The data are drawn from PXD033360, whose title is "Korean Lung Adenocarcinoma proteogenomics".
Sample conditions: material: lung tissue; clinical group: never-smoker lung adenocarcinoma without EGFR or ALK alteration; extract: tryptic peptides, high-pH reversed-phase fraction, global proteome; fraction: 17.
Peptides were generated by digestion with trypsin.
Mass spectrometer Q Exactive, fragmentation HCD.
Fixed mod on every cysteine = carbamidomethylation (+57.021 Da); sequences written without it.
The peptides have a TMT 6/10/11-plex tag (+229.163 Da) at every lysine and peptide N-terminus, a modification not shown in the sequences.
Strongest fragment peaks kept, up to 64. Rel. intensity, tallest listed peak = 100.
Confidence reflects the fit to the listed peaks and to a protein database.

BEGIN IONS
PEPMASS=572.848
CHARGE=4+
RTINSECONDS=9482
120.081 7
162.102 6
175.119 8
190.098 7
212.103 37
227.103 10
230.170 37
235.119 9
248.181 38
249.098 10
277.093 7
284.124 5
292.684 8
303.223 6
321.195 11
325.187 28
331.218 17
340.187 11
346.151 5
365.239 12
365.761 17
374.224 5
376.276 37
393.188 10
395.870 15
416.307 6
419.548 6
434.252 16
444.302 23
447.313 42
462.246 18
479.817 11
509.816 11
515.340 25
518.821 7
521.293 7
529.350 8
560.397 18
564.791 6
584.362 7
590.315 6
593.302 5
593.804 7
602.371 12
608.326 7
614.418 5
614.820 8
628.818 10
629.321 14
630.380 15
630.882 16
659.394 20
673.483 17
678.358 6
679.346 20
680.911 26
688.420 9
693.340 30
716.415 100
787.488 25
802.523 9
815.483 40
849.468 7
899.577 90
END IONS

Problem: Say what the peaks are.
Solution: {"376.276": "y1 +K", "447.313": "y2 +A", "560.397": "y3 +L", "673.483": "y4 +L", "802.523": "y5 +E", "899.577": "y6 +P", "518.821": "y7^2 +H", "680.911": "y10^2 +PNI", "331.218": "b1 +T", "444.302": "b2 +I", "515.340": "b3 +A", "602.371": "b4 +S", "659.394": "b5 +G", "716.415": "b6 +G", "815.483": "b7 +V", "509.816": "y7-H2O^2", "584.362": "b4-H2O", "303.223": "a1", "416.307": "a2", "688.420": "a6", "787.488": "a7", "212.103": "int. PN", "227.103": "int. PE", "235.119": "int. HP", "325.187": "int. LPN", "340.187": "int. PEL", "462.246": "int. PNIH", "230.170": "cleaved tag"}

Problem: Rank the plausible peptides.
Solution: {"TIASGGVLPNIHPELLAK": "99%"}

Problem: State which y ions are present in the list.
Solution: y1, y2, y3, y4, y5, y6, y7 and y10.

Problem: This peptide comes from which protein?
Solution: Core histone macro-H2A.1 (MACROH2A1, O75367), residues 99 to 116.

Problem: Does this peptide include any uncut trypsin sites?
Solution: None were missed.